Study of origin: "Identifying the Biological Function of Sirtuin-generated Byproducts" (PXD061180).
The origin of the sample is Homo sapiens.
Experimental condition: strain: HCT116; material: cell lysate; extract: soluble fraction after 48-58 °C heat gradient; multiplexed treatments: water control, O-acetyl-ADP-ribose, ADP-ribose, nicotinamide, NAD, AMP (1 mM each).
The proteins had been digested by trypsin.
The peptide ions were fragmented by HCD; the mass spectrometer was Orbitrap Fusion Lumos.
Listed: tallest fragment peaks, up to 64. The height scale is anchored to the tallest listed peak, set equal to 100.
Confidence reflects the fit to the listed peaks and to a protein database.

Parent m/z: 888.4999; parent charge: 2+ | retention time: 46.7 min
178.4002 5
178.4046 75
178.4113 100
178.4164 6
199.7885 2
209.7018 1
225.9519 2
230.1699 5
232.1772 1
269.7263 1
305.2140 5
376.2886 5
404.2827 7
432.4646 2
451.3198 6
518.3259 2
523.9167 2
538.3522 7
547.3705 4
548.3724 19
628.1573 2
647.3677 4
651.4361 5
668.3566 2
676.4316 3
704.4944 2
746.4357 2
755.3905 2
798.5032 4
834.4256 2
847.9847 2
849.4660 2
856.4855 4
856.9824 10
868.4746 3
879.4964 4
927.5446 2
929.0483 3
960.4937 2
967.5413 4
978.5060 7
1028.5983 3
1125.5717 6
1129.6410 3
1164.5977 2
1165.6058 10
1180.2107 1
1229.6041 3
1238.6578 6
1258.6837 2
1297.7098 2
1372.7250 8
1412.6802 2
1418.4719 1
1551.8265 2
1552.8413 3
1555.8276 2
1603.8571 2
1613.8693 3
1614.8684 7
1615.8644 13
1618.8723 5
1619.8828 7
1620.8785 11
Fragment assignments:
y1 +K(+304.21)	451.3198
y2 +S	538.3522
y3 +L	651.4361
y4 +F	798.5032
y5 +E	927.5446
y6 +T	1028.5983
y7 +T	1129.6410
y8 +E	1258.6837
y9 +N	1372.7250
b1 +(+304.21)-V	404.2827
b2 +N	518.3259
b3 +E	647.3677
b5 +TT	849.4660
b6 +E	978.5060
b7 +F	1125.5717
b8 +L	1238.6578
b6-H2O	960.4937
a1	376.2886
prec-H2O^2	879.4964
whole tag	305.2140
Sequence: (+304.21)-VNETTEFLSK(+304.21)
Conf.: probable
Mods: a TMTpro tag on the N-terminus and a TMTpro tag on K10; Elemental formula: C67[13C]14H132N14[15N]4O25; Theoretical neutral mass: 1774.9962 Da; Precursor mass error: -6.2 ppm; Bonds covered: 9 of 9; Observed mass: 1774.985 Da